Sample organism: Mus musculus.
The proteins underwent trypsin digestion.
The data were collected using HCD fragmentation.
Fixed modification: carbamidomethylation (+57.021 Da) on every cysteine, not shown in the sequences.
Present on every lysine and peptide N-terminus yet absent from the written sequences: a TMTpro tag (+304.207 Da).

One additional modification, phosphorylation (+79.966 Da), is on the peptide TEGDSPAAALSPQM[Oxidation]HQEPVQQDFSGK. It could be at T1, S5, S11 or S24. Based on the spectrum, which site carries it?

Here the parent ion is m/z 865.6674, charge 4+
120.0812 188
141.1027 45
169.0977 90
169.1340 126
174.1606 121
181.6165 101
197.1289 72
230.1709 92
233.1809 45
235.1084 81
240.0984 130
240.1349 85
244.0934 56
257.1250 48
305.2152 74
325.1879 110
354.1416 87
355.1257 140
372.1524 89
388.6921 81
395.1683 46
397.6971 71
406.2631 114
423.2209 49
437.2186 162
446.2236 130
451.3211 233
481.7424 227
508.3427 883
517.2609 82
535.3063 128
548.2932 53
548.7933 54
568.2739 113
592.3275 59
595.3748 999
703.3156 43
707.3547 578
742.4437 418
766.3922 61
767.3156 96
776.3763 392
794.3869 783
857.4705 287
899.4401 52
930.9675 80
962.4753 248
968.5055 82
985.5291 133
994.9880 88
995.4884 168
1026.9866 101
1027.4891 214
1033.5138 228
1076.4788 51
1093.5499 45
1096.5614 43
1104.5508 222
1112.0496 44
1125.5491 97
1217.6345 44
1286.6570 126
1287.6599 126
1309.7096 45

Supporting ion data: b5 at 794.3869, b8 at 1033.5138 and b9 at 1104.5508. Fit: S11, not S5. When tested against b4 at 707.3547, b5 at 794.3869 and b8 at 1033.5138, the placement at S11 holds and the placement at T1 does not. S11 accounts for y3 at 595.3748, y4 at 742.4437 and y5 at 857.4705, which S24 cannot do. The modified site is S11, giving TEGDSPAAALS[Phospho]PQM[Oxidation]HQEPVQQDFSGK.

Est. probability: 0.99
Peak identities: 120.0812 (imm F) | 141.1027 (PA-CO internal) | 169.0977 (PA internal) | 169.1340 (PV-CO internal) | 197.1289 (PV internal) | 235.1084 (FS internal) | 240.1349 (PAA internal) | 244.0934 (QD internal) | 257.1250 (QQ internal) | 305.2152 (cleaved tag) | 325.1879 (PVQ internal) | 372.1524 (QQD internal) | 395.1683 (HQE internal) | 406.2631 (b1) | 451.3211 (y1) | 508.3427 (y2) | 535.3063 (b2) | 548.2932 (y7-H2O++) | 548.7933 (y7-H2O++ isotope) | 568.2739 (PVQQD internal) | 592.3275 (b3) | 595.3748 (y3) | 707.3547 (b4) | 742.4437 (y4) | 766.3922 (a5) | 767.3156 (PQM[Oxidation]HQE internal) | 776.3763 (b5-H2O) | 794.3869 (b5) | 857.4705 (y5) | 962.4753 (b7) | 968.5055 (y6-NH3) | 985.5291 (y6) | 1026.9866 (b17-H3PO4++) | 1027.4891 (b17-H3PO4++ isotope) | 1033.5138 (b8) | 1096.5614 (y7-NH3) | 1104.5508 (b9) | 1217.6345 (b10) | 1286.6570 (b11-H3PO4) | 1287.6599 (b11-H3PO4 isotope) | 1309.7096 (y9)